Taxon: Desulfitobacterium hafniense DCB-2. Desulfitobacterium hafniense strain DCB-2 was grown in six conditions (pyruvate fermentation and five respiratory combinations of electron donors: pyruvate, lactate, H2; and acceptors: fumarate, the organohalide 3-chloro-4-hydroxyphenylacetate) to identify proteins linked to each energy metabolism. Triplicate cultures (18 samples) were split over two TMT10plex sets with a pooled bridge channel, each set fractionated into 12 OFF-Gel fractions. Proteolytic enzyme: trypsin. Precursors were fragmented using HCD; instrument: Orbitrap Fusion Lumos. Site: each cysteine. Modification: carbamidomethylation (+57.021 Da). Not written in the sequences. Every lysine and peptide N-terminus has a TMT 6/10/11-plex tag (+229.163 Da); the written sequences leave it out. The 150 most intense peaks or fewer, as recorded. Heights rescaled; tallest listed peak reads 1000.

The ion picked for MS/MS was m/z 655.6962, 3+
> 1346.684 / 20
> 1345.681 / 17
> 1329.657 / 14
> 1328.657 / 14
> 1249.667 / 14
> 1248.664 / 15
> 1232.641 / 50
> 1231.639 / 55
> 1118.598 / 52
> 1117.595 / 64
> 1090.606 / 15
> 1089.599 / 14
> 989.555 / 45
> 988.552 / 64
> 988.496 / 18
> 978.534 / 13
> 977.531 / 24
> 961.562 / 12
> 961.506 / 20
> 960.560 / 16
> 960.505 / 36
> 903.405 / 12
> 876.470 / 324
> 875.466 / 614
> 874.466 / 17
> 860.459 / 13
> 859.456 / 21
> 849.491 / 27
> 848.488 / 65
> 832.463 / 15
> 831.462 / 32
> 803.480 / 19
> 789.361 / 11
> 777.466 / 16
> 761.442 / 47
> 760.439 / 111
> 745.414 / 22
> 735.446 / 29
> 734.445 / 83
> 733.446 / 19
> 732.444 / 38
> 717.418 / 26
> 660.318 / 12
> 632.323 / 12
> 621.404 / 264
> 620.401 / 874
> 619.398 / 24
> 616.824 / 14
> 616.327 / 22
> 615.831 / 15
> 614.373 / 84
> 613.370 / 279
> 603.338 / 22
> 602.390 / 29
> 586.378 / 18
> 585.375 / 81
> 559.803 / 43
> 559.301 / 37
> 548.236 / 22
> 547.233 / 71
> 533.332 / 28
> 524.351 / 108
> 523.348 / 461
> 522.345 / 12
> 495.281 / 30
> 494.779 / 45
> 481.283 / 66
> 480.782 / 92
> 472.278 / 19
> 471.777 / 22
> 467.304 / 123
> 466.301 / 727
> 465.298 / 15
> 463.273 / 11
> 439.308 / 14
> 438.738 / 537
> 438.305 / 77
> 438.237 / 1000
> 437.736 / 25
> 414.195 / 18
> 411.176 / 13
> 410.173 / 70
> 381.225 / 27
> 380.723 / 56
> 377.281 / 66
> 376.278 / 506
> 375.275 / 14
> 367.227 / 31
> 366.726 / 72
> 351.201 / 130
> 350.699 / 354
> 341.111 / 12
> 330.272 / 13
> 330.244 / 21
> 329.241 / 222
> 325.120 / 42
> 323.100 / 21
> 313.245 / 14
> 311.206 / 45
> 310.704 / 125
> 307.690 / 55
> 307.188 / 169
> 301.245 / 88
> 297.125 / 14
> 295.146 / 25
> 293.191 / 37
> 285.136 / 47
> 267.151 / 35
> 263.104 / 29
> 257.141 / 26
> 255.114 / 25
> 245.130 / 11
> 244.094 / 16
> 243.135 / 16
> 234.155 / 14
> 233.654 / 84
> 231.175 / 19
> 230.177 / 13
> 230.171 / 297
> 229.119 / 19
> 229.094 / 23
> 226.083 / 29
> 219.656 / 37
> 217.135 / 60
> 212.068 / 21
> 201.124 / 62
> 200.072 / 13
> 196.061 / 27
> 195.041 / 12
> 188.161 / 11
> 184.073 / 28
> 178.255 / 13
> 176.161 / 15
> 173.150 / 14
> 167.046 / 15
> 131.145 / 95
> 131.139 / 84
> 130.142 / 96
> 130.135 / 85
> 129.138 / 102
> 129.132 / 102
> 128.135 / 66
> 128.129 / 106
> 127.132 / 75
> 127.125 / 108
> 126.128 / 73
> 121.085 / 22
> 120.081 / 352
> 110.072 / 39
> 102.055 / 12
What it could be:
- VHFFDIENNPFK (confident)
Mods: only the fixed ones
Bond coverage: 11 of 11
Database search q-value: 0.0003
Protein: Diguanylate cyclase (Dhaf_3290, B8G2F8)
Taxon: Desulfitobacterium hafniense
Precursor neutral mass: 1964.067 Da
Stretches of unproven order: none
Fragment annotation: 438.24 [b5++]; 620.40 [y3]; 466.30 [b2]; 875.47 [b5]; 438.74 [b5++ 13C]; 376.28 [y1]; 523.35 [y2]; 120.08 [Imm-F]; 876.47 [b5 13C]; 230.17 [intact tag]; 613.37 [b3]; 621.40 [y3 13C]; 329.24 [b1]; 307.19 [b3++]; 310.70 [y3++]; 467.30 [b2 13C]; 760.44 [b4]; 127.13 [reporter]; 524.35 [y2 13C]; 128.13 [reporter]; 129.13 [reporter]; 129.14 [reporter]; 130.14 [reporter]; 131.15 [reporter]; 301.25 [a1]; 130.14 [reporter]; 131.14 [reporter]; 614.37 [b3 13C]; 233.65 [b2++]; 734.45 [y4]; 585.38 [a3]; 438.31 [a2]; 127.13 [reporter]; 126.13 [reporter]; 547.23 [internal HFFD]; 410.17 [internal FFD]; 377.28 [y1 13C]; 128.14 [reporter]; 848.49 [y5]; 988.55 [b6]; 1117.60 [b7]; 201.12 [internal DI-CO]; 217.14 [internal PF-CO]; 380.72 [b4++]; 307.69 [b3++ 13C]; 1231.64 [b8]; 1118.60 [b7 13C]; 1232.64 [b8 13C]; 285.14 [internal HF]; 761.44 [b4 13C]; 989.56 [b6 13C]; 494.78 [b6++]; 311.21 [y3++ 13C]; 559.80 [b7++ 13C]; 110.07 [Imm-H]; 732.44 [a4]; 559.30 [b7++]; 960.51 [y6-NH3]; 267.15 [internal FF-CO]; 831.46 [y5-NH3]; 495.28 [b6++ 13C]; 226.08 [internal EN-H2O]; 602.39 [y3-H2O]; 735.45 [y4 13C]; 263.10 [internal FD]; 849.49 [y5 13C]; 381.23 [b4++ 13C]; 717.42 [y4-NH3]; 257.14 [internal HF-CO]; 295.15 [internal FF]; 977.53 [y6]; 229.09 [internal NN]; 121.09 [Imm-F 13C]; 616.33 [b8++]; 548.24 [internal HFFD 13C]; 330.24 [b1 13C]; 961.51 [y6-NH3 13C]; 1346.68 [b9 13C]; 231.18 [intact tag 13C]; 733.45 [a4 13C]; 229.12 [internal DI]; 586.38 [a3 13C]; 1345.68 [b9]; 960.56 [a6]; 244.09 [internal EN]; 243.14 [internal IE]; 832.46 [y5-NH3 13C]; 1090.61 [y7]; 616.82 [b8++ 13C]; 439.31 [a2 13C]; 1329.66 [b9-NH3 13C]; 1328.66 [b9-NH3]; 1089.60 [a7]; 234.16 [b2++ 13C]; 978.53 [y6 13C]; 411.18 [internal FFD 13C]; 961.56 [a6 13C]; 102.06 [Imm-E]; 245.13 [internal PF]